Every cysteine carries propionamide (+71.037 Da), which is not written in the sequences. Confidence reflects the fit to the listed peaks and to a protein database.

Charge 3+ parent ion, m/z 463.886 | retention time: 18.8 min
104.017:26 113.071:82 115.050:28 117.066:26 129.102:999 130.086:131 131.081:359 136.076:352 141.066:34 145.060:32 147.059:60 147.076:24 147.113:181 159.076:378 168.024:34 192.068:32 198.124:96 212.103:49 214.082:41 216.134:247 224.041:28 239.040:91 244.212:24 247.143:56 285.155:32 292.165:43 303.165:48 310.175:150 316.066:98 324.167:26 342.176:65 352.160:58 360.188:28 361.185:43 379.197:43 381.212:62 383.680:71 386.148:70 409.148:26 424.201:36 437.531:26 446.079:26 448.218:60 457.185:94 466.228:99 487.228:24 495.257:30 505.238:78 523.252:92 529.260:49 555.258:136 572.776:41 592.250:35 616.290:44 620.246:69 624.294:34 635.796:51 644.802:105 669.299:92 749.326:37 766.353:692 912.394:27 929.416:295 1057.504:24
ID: TGSSKYPNCAYK
Probability: 0.99
Competing matches: -
Mods: only the fixed ones | Theoretical neutral mass: 1388.6395 Da | Backbone bonds with an ion: 11 of 11 | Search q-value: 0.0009 | Source protein: Ribonuclease pancreatic (RNASE1, P61823) | Organism: Bos taurus | Neutral mass: 1388.636 Da | Specificity: one end was not made by the enzyme
Identified fragments: 117.066 = GS-CO internal | 129.102 = y1-H2O | 130.086 = y1-NH3 | 131.081 = a2 | 136.076 = imm. Y | 141.066 = b2-H2O | 145.060 = GS internal | 147.076 = y2-NH3(2+) | 147.113 = y1 | 159.076 = b2 | 198.124 = SK-H2O internal | 212.103 = PN internal | 216.134 = SK internal | 285.155 = SSK-H2O internal | 292.165 = y2-H2O | 303.165 = SSK internal | 310.175 = y2 | 360.188 = GSSK internal | 361.185 = SKY-H2O internal | 379.197 = SKY internal | 381.212 = y3 | 383.680 = y6(2+) | 386.148 = PNC internal | 457.185 = PNCA internal | 466.228 = SSKY internal | 529.260 = y8(2+) | 555.258 = y4 | 572.776 = y9(2+) | 616.290 = y10(2+) | 620.246 = PNCAY internal | 624.294 = b6 | 635.796 = y11-H2O(2+) | 644.802 = y11(2+) | 669.299 = y5 | 749.326 = y6-NH3 | 766.353 = y6 | 912.394 = y7-NH3 | 929.416 = y7 | 1057.504 = y8

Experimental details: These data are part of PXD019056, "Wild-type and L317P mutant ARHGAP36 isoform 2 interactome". The sample was taken from Mus musculus. Conditions of this sample: strain: NIH-3T3; material: fibroblast cells; treatment: retroviral transduction of ARHGAP36-LAP; time: 24 hours after transduction; medium: DMEM with 10% calf serum; extract: LAP tandem affinity purification (anti-GFP and S-protein beads), on-bead digest. The protease here was trypsin.